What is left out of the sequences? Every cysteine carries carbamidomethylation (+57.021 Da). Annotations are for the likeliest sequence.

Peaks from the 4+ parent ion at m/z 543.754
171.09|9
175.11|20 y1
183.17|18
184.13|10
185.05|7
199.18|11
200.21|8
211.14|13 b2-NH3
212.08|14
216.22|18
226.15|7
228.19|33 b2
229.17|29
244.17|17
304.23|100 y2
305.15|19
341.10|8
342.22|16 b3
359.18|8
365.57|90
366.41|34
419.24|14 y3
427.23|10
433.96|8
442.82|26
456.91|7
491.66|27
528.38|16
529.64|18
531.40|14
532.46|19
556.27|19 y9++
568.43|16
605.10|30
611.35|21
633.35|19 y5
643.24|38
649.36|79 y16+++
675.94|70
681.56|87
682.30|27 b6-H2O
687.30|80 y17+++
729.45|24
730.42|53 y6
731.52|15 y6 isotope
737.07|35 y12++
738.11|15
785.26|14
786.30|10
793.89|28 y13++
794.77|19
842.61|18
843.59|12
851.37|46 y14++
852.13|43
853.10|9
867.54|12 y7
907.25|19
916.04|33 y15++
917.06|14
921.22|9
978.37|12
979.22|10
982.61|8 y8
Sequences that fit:
#1 INNEDNSQFKDHPTLN(deam)ER: confident, 98%
Mods: deamidation on N16; Elemental formula: C90H138N28O35; Calculated mass: 2170.9879 Da; Explained intensity: 41%; Cleavages seen: 14 of 17; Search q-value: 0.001; Organism: Homo sapiens

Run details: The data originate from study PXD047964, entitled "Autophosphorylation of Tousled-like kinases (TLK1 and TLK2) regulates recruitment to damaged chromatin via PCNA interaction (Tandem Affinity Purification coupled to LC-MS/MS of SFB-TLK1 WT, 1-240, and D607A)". The sample was obtained from Homo sapiens. The study asks how Tousled-like kinases TLK1 and TLK2 are recruited to damaged chromatin and how autophosphorylation regulates this. Tandem affinity purification of SFB-tagged TLK1 wild type, an N-terminal fragment (1-240) and a catalytically inactive mutant (D607A) from transiently transfected HEK293T cells was followed by LC-MS/MS to compare interactors, in technical duplicates. Digestion: trypsin. Acquisition instrument: Orbitrap Fusion Lumos. Fragments were measured at unit resolution, so match them within 0.5 m/z.